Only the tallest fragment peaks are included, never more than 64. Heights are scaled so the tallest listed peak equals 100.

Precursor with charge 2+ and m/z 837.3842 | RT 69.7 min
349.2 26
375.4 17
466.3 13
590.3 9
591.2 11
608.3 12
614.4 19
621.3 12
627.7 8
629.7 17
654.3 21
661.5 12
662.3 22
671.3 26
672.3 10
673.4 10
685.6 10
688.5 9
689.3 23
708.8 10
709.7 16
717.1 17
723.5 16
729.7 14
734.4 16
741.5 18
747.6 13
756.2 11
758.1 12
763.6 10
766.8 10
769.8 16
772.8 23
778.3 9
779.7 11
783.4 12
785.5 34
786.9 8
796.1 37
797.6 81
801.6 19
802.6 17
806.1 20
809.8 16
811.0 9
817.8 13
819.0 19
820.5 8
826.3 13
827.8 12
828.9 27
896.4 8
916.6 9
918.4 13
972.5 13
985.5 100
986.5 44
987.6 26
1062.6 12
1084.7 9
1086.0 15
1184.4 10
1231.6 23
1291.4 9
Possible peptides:
  SANGEMVPFSAFSSSR | 0.90
Modified residues: none; Calculated mass: 1672.7515 Da; Explained intensity: 25%; Backbone bonds with an ion: 6 of 15
Assigned peaks:
985.5 → y9
986.5 → y9+i
671.3 → b7-H2O
349.2 → y3
689.3 → b7
654.3 → y6
741.5 → y7
608.3 → y11^2
1084.7 → y10
590.3 → b6

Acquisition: The proteins underwent trypsin digestion. Fragmentation mode: CID. Expect fragment mass errors of up to 0.5 m/z.